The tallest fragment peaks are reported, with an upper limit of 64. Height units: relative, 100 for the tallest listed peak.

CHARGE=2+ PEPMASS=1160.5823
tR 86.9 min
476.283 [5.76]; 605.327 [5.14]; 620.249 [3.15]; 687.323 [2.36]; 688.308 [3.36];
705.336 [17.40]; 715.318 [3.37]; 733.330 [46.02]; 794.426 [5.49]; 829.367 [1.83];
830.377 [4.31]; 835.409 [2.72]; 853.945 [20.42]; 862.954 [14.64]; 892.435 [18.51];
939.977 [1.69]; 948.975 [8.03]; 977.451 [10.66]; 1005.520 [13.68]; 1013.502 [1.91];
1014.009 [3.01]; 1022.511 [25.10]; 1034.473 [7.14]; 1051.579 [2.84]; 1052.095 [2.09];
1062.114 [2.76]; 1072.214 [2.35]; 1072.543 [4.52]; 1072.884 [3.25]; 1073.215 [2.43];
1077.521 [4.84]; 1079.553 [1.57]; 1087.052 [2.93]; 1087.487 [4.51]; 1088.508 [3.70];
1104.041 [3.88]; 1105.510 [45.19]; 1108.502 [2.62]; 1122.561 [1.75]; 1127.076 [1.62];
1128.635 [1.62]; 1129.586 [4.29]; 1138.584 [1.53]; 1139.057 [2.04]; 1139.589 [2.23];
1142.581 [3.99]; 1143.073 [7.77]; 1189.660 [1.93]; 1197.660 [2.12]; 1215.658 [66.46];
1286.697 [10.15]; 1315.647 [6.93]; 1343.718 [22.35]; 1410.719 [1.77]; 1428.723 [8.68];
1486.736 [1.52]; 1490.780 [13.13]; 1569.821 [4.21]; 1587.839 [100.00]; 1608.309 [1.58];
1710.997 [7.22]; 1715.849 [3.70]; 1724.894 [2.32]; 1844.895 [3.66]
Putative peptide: IYFGDHPFGAPILGTEESITR, probability 0.99
Modifications: none; Monoisotopic mass: 2319.1535 Da; Precursor mass error: -1.5 ppm; Backbone bonds with an ion: 14 of 20; Precursor neutral mass: 2319.150 Da; Residues the ladder does not order: G4-D5, P11-I12, T15-E16, S18-R21
Fragment ions: y4+ 476.283 | y5+ 605.327 | y7+ 835.409 | y8+ 892.435 | y9+ 1005.520 | y11+ 1215.658 | y12+ 1286.697 | y13+ 1343.718 | y14+ 1490.780 | y15+ 1587.839 | y15++ 794.426 | y16+ 1724.894 | y16++ 862.954 | y18++ 948.975 | y19++ 1022.511 | y20++ 1104.041 | b6+ 733.330 | b7+ 830.377 | b8+ 977.451 | b9+ 1034.473 | b10+ 1105.510 | b12+ 1315.647 | b13+ 1428.723 | b16+ 1715.849 | b17+ 1844.895 | y15-H2O+ 1569.821 | y16-H2O++ 853.945 | y18-H2O++ 939.977 | y19-H2O++ 1013.502 | b6-H2O+ 715.318 | b13-H2O+ 1410.719 | b19-H2O++ 1014.009 | a6+ 705.336 | a10+ 1077.521

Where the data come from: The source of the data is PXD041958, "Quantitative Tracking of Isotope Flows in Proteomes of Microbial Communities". Sample conditions: organism: acid mine drainage microbial community; material: biofilm; time: time point 0; setting: laboratory bioreactor, 40 °C, aerobic. Enzymatic digestion was performed using trypsin. Run on LTQ Orbitrap Velos, fragmented with CID.